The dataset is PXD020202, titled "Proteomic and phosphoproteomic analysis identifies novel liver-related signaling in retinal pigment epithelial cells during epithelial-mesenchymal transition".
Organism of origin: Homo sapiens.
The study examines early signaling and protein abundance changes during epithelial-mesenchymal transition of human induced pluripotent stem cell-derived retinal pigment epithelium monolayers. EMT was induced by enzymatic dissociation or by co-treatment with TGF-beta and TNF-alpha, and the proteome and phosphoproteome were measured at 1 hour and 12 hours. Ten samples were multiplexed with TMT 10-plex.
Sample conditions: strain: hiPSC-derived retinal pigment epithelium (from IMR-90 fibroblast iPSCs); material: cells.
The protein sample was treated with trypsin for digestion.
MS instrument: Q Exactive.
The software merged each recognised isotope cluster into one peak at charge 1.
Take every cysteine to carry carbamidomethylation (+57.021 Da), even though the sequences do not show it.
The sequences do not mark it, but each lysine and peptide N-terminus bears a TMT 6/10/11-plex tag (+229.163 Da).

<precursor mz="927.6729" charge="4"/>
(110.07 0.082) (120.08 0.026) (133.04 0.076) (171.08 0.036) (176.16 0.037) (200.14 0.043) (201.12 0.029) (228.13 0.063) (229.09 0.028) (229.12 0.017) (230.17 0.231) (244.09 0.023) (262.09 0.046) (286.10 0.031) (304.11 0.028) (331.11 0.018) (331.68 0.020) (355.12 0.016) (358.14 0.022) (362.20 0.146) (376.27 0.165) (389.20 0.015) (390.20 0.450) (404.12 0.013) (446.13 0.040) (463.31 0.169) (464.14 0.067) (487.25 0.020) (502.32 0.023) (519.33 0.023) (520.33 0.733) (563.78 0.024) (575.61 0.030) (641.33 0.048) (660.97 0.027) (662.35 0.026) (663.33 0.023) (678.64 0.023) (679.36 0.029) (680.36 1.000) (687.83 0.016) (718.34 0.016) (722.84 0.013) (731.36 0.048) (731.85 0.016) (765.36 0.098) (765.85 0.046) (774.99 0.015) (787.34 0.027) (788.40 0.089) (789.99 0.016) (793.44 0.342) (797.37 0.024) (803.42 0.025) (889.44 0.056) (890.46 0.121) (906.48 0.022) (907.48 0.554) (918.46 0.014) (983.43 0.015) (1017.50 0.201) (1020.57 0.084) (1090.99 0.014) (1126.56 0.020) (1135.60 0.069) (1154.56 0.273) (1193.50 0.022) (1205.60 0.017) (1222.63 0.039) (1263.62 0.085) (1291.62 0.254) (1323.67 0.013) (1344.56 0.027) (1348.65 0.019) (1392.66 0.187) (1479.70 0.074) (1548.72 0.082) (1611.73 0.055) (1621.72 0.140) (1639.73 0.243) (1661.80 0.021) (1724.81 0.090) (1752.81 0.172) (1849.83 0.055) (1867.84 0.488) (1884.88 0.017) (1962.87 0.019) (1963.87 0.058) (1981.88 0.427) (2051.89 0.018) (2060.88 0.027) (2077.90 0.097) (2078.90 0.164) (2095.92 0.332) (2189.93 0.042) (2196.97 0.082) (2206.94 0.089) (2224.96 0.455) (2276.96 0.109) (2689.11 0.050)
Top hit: CPPGFTQHHTSCIDNNECTSDINLCGSK
Match confidence: 99%
Molecular formula: C146[13C]8H241N43[15N]2O53S4
Theoretical neutral mass: 3706.6638 Da
Precursor error: -0.4 ppm
Organism: Homo sapiens
Observed mass: 3706.662 Da
Order not fixed by the main ion series: P3-G4
Fragment matches: 680.36: y4 | 520.33: y3 | 907.48: y6 | 1867.84: b14 | 2224.96: b17 | 390.20: b1 | 1981.88: b15 | 793.44: y5 | 2095.92: b16 | 1154.56: b8 | 1291.62: b9 | 1639.73: b12 | 230.17: whole tag | 1017.50: b7 | 1392.66: b10 | 1752.81: b13 | 463.31: y2 | 376.27: y1 | 2078.90: b16-NH3 | 362.20: a1 | 1621.72: b12-H2O | 890.46: y6-NH3 | 2077.90: b16-H2O | 1724.81: a13 | 2206.94: b17-H2O | 788.40: b5 | 1263.62: a9 | 1020.57: y7 | 110.07: imm(H) | 2196.97: a17 | 133.04: imm(C(cam)) | 1479.70: b11 | 1135.60: y8 | 464.14: CTSD internal | 228.13: IN internal | 1963.87: b15-H2O | 889.44: b6 | 1849.83: b14-H2O | 1611.73: a12 | 641.33: b4 | 262.09: CT internal | 200.14: IN-CO internal | 1222.63: y9 | 286.10: TSD-H2O internal | 201.12: ID-CO internal | 229.09: NN internal | 304.11: TSD internal | 1344.56: b21²⁺ | 662.35: y4-H2O | 120.08: imm(F) | 663.33: y4-NH3 | 244.09: NE internal | 502.32: y3-H2O | 358.14: NNE internal | 487.25: b2 | 1126.56: a8 | 331.68: y4-H2O²⁺ | 229.12: ID internal | 1205.60: y9-NH3 | 687.83: b10-H2O²⁺ | 1323.67: y10 | 404.12: NEC internal